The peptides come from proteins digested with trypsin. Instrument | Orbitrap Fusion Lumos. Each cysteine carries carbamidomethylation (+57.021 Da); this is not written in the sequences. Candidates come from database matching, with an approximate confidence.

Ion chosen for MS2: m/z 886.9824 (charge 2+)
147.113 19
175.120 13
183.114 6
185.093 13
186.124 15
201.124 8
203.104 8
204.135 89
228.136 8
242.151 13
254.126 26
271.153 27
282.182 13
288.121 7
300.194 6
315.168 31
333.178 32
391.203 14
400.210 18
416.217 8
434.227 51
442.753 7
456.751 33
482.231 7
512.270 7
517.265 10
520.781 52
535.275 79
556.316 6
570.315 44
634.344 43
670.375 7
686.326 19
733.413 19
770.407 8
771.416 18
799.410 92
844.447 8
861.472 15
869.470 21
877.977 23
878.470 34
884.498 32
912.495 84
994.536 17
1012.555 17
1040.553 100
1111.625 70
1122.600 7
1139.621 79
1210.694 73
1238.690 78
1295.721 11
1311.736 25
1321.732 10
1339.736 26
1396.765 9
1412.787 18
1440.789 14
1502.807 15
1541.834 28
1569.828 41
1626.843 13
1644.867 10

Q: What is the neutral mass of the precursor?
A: 1771.950 Da [(m/z − 1.00728) × 2].

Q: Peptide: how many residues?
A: 17 residues in total.

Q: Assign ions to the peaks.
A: {"b10": 1040.553, "b8": 799.410, "y2": 204.135, "b9": 912.495, "b11": 1139.621, "y5": 535.275, "b12": 1238.690, "a12": 1210.694, "a11": 1111.625, "b10 2+": 520.781, "y4": 434.227, "b11 2+": 570.315, "y6": 634.344, "b15": 1569.828, "precursor-NH3 2+": 878.470, "b9 2+": 456.751, "a9": 884.498, "y3": 333.178, "y3-H2O": 315.168, "a15": 1541.834, "b2": 271.153, "b13": 1339.736, "b2-NH3": 254.126, "a13": 1311.736, "precursor-H2O 2+": 877.977, "y7": 733.413, "y1": 147.113, "b7": 686.326, "b8 2+": 400.210, "a8": 771.416, "a14": 1412.787, "a10": 1012.555, "y8": 861.472, "y15": 1502.807, "y2-H2O": 186.124, "b14": 1440.789, "b8-H2O 2+": 391.203, "internal PS": 185.093, "internal IQ": 242.151, "internal VVT-H2O": 282.182, "b16": 1626.843, "y5-H2O": 517.265, "b13-H2O": 1321.732, "y8-NH3": 844.447, "internal QV": 228.136, "y4-H2O": 416.217, "internal SL": 201.124, "internal TT": 203.104, "b11-NH3": 1122.600, "b13 2+": 670.375, "internal TEG": 288.121, "b10-NH3 2+": 512.270, "internal SL-H2O": 183.114, "internal VVT": 300.194}

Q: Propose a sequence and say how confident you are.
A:
- NRPSSGSLIQVVTTEGK 99%

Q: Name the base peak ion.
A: m/z 1040.553 is assigned as b10, that is, the first 10 residues (NRPSSGSLIQ), charge 1+.

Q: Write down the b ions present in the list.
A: b2, b7, b8, b9, b10, b11, b12, b13, b14, b15 and b16.

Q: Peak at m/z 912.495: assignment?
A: mz=912.495; ion=b9; description=the first 9 residues (NRPSSGSLI), charge 1+

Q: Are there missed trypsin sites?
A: The peptide contains none.